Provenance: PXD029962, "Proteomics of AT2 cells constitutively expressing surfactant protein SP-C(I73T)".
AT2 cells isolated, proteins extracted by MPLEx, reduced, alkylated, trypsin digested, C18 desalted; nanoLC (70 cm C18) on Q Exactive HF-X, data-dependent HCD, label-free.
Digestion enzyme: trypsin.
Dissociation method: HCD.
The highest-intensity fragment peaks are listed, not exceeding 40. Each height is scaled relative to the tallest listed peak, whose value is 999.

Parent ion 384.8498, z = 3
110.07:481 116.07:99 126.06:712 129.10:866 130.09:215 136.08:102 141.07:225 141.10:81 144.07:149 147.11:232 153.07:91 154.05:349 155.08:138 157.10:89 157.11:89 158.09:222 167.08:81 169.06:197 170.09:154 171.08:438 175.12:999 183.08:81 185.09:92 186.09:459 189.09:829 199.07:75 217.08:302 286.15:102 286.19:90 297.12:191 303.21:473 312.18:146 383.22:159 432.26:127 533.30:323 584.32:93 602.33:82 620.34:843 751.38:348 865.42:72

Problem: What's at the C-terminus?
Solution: That is arginine (R).

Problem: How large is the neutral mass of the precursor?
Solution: Result 1151.528 Da; calc: (m/z − 1.00728) × 3.

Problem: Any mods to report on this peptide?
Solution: No, none to report.

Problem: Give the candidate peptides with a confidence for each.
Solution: SEANMSTEKR, almost certain

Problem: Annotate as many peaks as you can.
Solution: 157.11 = y1-H2O+ | 158.09 = y1-NH3+ | 175.12 = y1+ | 186.09 = internal AN | 189.09 = a2+ | 199.07 = b2-H2O+ | 217.08 = b2+ | 286.19 = y2-NH3+ | 303.21 = y2+ | 432.26 = y3+ | 533.30 = y4+ | 602.33 = y5-H2O+ | 620.34 = y5+ | 751.38 = y6+ | 865.42 = y7+

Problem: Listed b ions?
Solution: b2.

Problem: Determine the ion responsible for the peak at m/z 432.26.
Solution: The peak at m/z 432.26 is assigned to y3+, which represents the last 3 residues (EKR), charge 1+.

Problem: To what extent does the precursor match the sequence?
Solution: From the calculated m/z, 384.8486, an error of +3.0 ppm follows.